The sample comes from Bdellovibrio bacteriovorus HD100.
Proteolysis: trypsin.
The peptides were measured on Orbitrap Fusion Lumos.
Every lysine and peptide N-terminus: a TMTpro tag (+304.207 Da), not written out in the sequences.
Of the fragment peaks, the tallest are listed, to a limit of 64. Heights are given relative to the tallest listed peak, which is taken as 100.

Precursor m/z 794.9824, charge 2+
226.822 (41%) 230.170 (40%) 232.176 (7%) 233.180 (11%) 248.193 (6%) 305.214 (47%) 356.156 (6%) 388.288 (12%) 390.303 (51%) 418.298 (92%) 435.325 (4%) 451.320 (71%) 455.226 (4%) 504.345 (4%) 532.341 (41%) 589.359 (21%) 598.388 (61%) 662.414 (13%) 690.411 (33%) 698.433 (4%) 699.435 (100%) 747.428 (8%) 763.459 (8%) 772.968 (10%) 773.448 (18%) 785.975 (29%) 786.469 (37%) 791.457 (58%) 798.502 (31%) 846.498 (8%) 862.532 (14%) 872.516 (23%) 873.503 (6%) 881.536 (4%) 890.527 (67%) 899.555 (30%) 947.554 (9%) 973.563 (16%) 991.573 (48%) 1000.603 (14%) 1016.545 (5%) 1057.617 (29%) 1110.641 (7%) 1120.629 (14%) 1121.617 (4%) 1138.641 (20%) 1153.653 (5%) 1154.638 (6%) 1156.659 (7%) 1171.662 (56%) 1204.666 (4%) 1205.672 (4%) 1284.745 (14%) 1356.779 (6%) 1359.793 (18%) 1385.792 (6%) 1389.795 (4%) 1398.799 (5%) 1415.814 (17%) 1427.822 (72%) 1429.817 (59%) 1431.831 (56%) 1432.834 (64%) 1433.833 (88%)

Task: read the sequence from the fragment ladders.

Converting the precursor at m/z 794.9824 (2+) to neutral mass gives 1587.950 Da.

The y-ion series, read from the C-terminus, with a start of 19.018 (water plus a proton):
y1 451.320: +432.302 = K(+304.21)
y2 598.388: +147.068 = F
y3 699.435: +101.047 = T
y4 798.502: +99.067 = V
y5 899.555: +101.053 = T
y6 1000.603: +101.048 = T
y7 1057.617: +57.014 = G
y8 1171.662: +114.045 = N
MH+ - last y ion: 417.30 = L/I with the terminal +304.21

The b ladder begins at 1.007 (a proton) and is read from the N-terminus:
b1 418.298: +417.291 = L/I with the terminal +304.21
b2 532.341: +114.043 = N
b3 589.359: +57.018 = G
b4 690.411: +101.052 = T
b5 791.457: +101.046 = T
b6 890.527: +99.070 = V
b7 991.573: +101.046 = T
b8 1138.641: +147.068 = F
Mass difference, last b ion to MH+ minus H2O: 432.31 = K(+304.21)

We match the spectrum to INGTTVTFK, calculated mass 1587.948 Da. The ladders do not distinguish L from I.

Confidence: 0.99
Ion assignments: intact tag at 305.214, a1 at 390.303, b1 at 418.298, y1 at 451.320, a2 at 504.345, b2 at 532.341, b3 at 589.359, y2 at 598.388, a4 at 662.414, b4 at 690.411, y3 at 699.435, a5 at 763.459, b5-H2O at 773.448, precursor-H2O^2 at 785.975, precursor-NH3^2 at 786.469, b5 at 791.457, y4 at 798.502, a6 at 862.532, b6-H2O at 872.516, b6-NH3 at 873.503, y5-H2O at 881.536, b6 at 890.527, y5 at 899.555, b7-H2O at 973.563, b7 at 991.573, y6 at 1000.603, y7 at 1057.617, a8 at 1110.641, b8-H2O at 1120.629, b8-NH3 at 1121.617, b8 at 1138.641, y8-H2O at 1153.653, y8-NH3 at 1154.638, y8 at 1171.662